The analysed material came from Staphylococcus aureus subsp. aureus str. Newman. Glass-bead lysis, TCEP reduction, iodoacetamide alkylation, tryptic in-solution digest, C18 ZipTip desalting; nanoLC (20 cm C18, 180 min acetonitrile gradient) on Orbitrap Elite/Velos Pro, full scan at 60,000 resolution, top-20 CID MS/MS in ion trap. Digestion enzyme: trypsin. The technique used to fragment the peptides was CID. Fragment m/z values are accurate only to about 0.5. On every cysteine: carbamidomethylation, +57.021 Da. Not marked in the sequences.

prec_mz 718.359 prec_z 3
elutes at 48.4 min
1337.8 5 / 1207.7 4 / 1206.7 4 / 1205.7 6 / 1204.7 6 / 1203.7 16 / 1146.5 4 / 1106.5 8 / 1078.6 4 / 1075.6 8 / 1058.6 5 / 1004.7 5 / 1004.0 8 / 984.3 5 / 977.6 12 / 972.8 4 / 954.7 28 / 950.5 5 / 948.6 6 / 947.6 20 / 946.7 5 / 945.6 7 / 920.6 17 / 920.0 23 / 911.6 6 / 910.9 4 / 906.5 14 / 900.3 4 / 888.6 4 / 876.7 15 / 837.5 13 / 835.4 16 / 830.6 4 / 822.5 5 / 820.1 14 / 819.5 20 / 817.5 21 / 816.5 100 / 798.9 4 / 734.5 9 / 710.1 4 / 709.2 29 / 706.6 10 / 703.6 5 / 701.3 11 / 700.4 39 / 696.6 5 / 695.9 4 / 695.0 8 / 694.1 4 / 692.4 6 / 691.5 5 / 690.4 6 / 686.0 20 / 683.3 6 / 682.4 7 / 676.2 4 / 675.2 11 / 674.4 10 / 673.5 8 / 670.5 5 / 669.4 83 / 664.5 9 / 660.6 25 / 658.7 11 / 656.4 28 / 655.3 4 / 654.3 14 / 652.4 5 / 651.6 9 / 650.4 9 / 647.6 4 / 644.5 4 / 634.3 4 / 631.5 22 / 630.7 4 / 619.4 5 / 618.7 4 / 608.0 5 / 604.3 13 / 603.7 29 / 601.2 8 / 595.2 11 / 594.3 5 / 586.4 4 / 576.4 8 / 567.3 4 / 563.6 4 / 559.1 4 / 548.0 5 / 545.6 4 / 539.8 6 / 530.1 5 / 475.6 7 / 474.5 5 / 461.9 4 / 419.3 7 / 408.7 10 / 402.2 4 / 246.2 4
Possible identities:
  ADKSNPSHIGAQMPGSVTEVK 99%
Formula: C90H149N27O32S | Cleavages seen: 11 of 20 | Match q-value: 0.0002 | Precursor neutral mass: 2152.055 Da
What each peak is: 246.2: y2; 419.3: b8 2+; 656.4: y19 3+; 658.7: y13 2+; 660.6: b13-H2O 2+; 669.4: b13 2+; 682.4: b7-H2O; 695.0: y20 3+; 700.4: b7; 701.3: b7 13C; 816.5: y8; 817.5: y8 13C; 819.5: y16 2+ or b8-H2O; 837.5: b8; 876.7: y17 2+; 920.0: y18 2+; 947.6: y9; 948.6: y9 13C; 950.5: b9; 954.7: b19 2+; 984.3: y19 2+; 1058.6: y10-NH3; 1075.6: y10; 1078.6: b11; 1203.7: y12; 1204.7: y12 13C; 1337.8: b13